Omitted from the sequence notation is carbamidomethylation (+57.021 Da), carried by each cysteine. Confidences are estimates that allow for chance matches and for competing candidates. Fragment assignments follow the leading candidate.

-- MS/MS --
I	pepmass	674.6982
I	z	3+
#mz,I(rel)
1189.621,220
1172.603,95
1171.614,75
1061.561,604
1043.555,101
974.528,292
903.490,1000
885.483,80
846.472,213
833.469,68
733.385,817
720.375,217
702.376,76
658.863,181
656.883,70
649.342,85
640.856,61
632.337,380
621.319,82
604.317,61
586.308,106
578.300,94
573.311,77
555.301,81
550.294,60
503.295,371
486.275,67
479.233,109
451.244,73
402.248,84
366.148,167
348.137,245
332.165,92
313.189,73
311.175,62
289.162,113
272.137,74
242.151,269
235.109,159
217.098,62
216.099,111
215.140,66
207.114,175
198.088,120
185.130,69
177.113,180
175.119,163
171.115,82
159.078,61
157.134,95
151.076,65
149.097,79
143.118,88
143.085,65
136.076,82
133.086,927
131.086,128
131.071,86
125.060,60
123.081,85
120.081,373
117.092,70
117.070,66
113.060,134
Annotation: 175.119 y1+ +R, 289.162 y2+ +N, 402.248 y3+ +L, 503.295 y4+ +T, 632.337 y5+ +E, 733.385 y6+ +T, 846.472 y7+ +L, 903.490 y8+ +G, 974.528 y9+ +A, 1061.561 y10+ +S, 1189.621 y11+ +Q, 235.109 b2+ +FS, 366.148 b3+ +M, 479.233 b4+ +L, 578.300 b5+ +V, 649.342 b6+ +A, 720.375 b7+ +A, 833.469 b8+ +I, 272.137 y2-NH3+, 885.483 y8-H2O+, 1043.555 y10-H2O+, 1171.614 y11-H2O+, 1172.603 y11-NH3+, 586.308 y11-H2O++, 217.098 b2-H2O+, 348.137 b3-H2O+, 207.114 a2+, 143.118 int(VA-CO), 157.134 int(AI-CO), 159.078 int(SA), 171.115 int(VA), 185.130 int(AI), 198.088 int(QS-H2O), 215.140 int(LT), 216.099 int(QS), 242.151 int(IQ), 313.189 int(AIQ), 332.165 int(SML), 120.081 imm(F)
Sequence: FSMLVAAIQSAGLTETLNR - confident, 99%
PTMs: none | Calculated monoisotopic mass: 2021.0616 Da | Matched intensity: 72% | Backbone bonds with an ion: 17 of 18 | Neutral mass: 2021.073 Da | Order not fixed by the main ion series: F1-S2

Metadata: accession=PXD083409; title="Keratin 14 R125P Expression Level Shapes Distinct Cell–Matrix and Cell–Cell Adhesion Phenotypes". Organism: Homo sapiens. Sample details: material: integrin adhesion complexes from keratinocytes; time: 72 h culture; extract: DTBP-crosslinked integrin adhesion complex isolation, in-gel trypsin digestion. Digestion protease: trypsin. Mass spectrometer used: Q Exactive HF.